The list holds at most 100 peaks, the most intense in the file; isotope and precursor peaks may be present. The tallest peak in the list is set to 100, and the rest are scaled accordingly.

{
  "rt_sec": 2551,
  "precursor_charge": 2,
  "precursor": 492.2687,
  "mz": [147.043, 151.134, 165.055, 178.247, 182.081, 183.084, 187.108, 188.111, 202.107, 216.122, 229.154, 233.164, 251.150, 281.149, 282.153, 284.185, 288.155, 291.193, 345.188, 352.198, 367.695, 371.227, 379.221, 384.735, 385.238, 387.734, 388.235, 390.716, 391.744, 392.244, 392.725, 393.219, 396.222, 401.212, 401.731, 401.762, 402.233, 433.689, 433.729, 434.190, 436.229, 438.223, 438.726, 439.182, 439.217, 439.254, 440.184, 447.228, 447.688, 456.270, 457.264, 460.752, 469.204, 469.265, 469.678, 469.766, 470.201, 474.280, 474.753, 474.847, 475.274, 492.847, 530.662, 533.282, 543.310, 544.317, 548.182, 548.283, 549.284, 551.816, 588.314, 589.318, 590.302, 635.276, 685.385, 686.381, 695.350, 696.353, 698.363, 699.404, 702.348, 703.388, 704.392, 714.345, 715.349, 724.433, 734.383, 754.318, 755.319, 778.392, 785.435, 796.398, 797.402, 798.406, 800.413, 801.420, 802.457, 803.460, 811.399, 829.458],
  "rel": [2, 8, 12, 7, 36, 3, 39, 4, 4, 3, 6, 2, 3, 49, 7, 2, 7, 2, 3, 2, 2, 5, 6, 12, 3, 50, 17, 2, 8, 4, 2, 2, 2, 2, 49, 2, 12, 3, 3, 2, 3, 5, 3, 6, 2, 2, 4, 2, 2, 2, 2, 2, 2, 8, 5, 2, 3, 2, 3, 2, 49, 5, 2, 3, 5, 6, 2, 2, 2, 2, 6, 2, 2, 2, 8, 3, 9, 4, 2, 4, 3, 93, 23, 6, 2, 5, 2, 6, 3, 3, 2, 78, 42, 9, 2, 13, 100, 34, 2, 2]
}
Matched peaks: 182.081 y1 +Y, 281.149 y2 +V, 588.314 y5 +HGI, 829.458 y7 +LQ, 396.222 b4, 533.282 b5 +H, 590.302 b6 +G, 703.388 b7 +I, 352.198 b7^2, 802.457 b8 +V, 401.731 b8^2, 785.435 b8-17, 392.725 b8-18^2, 393.219 b8-17^2, 436.229 int LQHG, 183.084 y1 13C, 282.153 y2 13C, 402.233 b8^2 13C, 589.318 y5 13C, 704.392 b7 13C, 803.460 b8 13C
What it could be:
1. GPLQHGIVY | confident, 99%
Formula: C46H70N12O12
Theoretical neutral mass: 982.5236 Da
Precursor error: -0.8 ppm
Bond coverage: 6 of 8
Neutral mass: 982.523 Da
Stretches of unproven order: G1-P2, L3-Q4
Likely also present: HLPAEFTPA (2+, m/z 491.75): 187.108 y2, 251.150 b2, 288.155 y3, 548.283 b5, 695.350 b6, 796.398 b7

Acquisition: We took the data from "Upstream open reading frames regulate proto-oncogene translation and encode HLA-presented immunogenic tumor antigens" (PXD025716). In terms of species, the sample is from Homo sapiens. Sample details: material: CD34-enriched hematopoietic progenitor cells from mobilized blood; clinical group: benign (no hematological malignancy); extract: HLA class I peptides (W6/32 immunoaffinity); method: nano-LC-MS/MS, Orbitrap Fusion Lumos, CID, positive. Sample preparation did not include digestion with a protease. Fragmented using CID.